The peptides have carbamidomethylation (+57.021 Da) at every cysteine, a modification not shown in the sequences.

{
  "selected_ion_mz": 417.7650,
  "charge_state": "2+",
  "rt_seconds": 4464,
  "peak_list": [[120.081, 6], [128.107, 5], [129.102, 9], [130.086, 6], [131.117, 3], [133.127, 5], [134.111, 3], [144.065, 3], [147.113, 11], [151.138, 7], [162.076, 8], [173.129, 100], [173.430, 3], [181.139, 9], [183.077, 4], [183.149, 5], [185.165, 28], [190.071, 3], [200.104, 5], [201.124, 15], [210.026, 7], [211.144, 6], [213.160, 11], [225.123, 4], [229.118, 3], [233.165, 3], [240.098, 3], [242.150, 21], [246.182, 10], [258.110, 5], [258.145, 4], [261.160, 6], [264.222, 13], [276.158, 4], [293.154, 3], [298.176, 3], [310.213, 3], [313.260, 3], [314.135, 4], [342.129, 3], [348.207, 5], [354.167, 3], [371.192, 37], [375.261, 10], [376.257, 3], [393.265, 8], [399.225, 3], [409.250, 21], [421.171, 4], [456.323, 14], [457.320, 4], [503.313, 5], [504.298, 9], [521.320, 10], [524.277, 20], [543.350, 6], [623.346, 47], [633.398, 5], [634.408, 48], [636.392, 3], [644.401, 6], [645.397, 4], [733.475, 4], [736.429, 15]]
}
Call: TVLQEIK(+4.03)
Conf.: confident
Modifications: a SILAC label on K7; Theoretical neutral mass: 833.5160 Da; Mass error: -0.7 ppm; Backbone bonds with an ion: 6 of 6; Measured neutral mass: 833.515 Da
Peak identities:
133.127: y1-H2O+
134.111: y1-NH3+
151.138: y1+
173.129: a2+
201.124: b2+
264.222: y2+
371.192: LQE internal
393.265: y3+
409.250: parent-NH3++
503.313: y4-H2O+
504.298: y4-NH3+
521.320: y4+
634.408: y5+
733.475: y6+

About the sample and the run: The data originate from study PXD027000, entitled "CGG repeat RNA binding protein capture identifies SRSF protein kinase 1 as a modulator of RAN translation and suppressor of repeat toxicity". Sample organism: Homo sapiens. Triplex SILAC HEK293T, PP7-tagged RNA baits captured with PCP-3xFLAG on M2 FLAG beads; on-bead DTT reduction and trypsin digestion; 50 cm PepMap C18 nano-LC, 180 min gradient; Orbitrap Fusion. Sample details: strain: HEK293T; material: cells; extract: FLAG pull-down of PP7-tagged RNA. Protein digestion was performed with trypsin. Instrument: Orbitrap Fusion (fragmentation by HCD).